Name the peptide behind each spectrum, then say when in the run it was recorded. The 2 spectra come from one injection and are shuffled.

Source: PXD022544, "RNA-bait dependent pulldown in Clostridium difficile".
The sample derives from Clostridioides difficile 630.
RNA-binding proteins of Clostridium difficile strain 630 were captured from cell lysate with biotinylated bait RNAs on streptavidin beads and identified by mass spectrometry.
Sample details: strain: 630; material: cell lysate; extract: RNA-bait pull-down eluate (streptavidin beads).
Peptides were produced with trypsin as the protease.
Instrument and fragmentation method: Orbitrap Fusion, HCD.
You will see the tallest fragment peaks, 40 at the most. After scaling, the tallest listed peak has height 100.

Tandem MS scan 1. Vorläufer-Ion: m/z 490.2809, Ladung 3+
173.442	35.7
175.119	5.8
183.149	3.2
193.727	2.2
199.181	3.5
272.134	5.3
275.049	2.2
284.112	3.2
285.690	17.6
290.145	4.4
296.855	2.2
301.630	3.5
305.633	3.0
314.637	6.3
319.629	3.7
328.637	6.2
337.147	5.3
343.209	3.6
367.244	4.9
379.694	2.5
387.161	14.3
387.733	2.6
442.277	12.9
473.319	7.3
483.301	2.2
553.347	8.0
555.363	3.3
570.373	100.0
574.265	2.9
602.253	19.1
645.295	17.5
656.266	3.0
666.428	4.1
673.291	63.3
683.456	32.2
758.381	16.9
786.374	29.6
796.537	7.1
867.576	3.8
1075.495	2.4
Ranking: {"DRN(+0.98)SQAILPLRGK": 0.98}
Interpreted peaks:
173.442	35.7 "unknown"
175.119	5.8 "unknown"
183.149	3.2 "unknown"
193.727	2.2 "unknown"
199.181	3.5 "unknown"
272.134	5.3 "b2"
275.049	2.2 "unknown"
284.112	3.2 "unknown"
285.690	17.6 "y5^2"
290.145	4.4 "unknown"
296.855	2.2 "unknown"
301.630	3.5 "b5^2"
305.633	3.0 "unknown"
314.637	6.3 "unknown"
319.629	3.7 "unknown"
328.637	6.2 "b6-NH3^2"
337.147	5.3 "b6^2"
343.209	3.6 "y3-NH3"
367.244	4.9 "int. PLR"
379.694	2.5 "unknown"
387.161	14.3 "b3"
387.733	2.6 "unknown"
442.277	12.9 "unknown"
473.319	7.3 "y4"
483.301	2.2 "unknown"
553.347	8.0 "y5-NH3"
555.363	3.3 "unknown"
570.373	100.0 "y5"
574.265	2.9 "unknown"
602.253	19.1 "b5"
645.295	17.5 "a6"
656.266	3.0 "b6-NH3"
666.428	4.1 "y6-NH3"
673.291	63.3 "b6"
683.456	32.2 "y6"
758.381	16.9 "a7"
786.374	29.6 "b7"
796.537	7.1 "y7"
867.576	3.8 "y8"
1075.495	2.4 "unknown"
tR = 23.8 min

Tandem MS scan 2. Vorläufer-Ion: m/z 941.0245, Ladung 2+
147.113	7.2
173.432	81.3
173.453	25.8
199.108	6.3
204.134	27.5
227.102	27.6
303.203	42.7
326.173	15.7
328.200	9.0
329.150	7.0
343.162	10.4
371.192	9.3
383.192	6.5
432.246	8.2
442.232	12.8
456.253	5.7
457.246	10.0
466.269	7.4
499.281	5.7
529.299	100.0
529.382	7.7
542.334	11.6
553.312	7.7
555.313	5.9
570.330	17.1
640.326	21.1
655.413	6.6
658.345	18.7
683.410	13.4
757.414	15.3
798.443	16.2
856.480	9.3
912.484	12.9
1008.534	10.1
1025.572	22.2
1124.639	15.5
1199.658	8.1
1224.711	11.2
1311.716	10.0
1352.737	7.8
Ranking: {"KAQELIN(+0.98)NIVVEPEVGK": 0.90, "KAQELINN(+0.98)IVVEPEVGK": 0.05}
Interpreted peaks for the first candidate:
147.113	7.2 "y1"
173.432	81.3 "unknown"
173.453	25.8 "unknown"
199.108	6.3 "int. EP-CO"
204.134	27.5 "y2"
227.102	27.6 "int. EP"
303.203	42.7 "y3"
326.173	15.7 "int. VEP"
328.200	9.0 "b3"
329.150	7.0 "int. AQE"
343.162	10.4 "int. IN(+0.98)N"
371.192	9.3 "int. QEL"
383.192	6.5 "int. PEVG"
432.246	8.2 "y4"
442.232	12.8 "int. AQEL"
456.253	5.7 "unknown"
457.246	10.0 "b4"
466.269	7.4 "unknown"
499.281	5.7 "unknown"
529.299	100.0 "y5"
529.382	7.7 "unknown"
542.334	11.6 "a5"
553.312	7.7 "unknown"
555.313	5.9 "unknown"
570.330	17.1 "b5"
640.326	21.1 "y6-H2O"
655.413	6.6 "a6"
658.345	18.7 "y6"
683.410	13.4 "b6"
757.414	15.3 "y7"
798.443	16.2 "b7"
856.480	9.3 "y8"
912.484	12.9 "b8"
1008.534	10.1 "b9-NH3"
1025.572	22.2 "b9"
1124.639	15.5 "b10"
1199.658	8.1 "unknown"
1224.711	11.2 "unknown"
1311.716	10.0 "y12"
1352.737	7.8 "b12"
tR = 29.1 min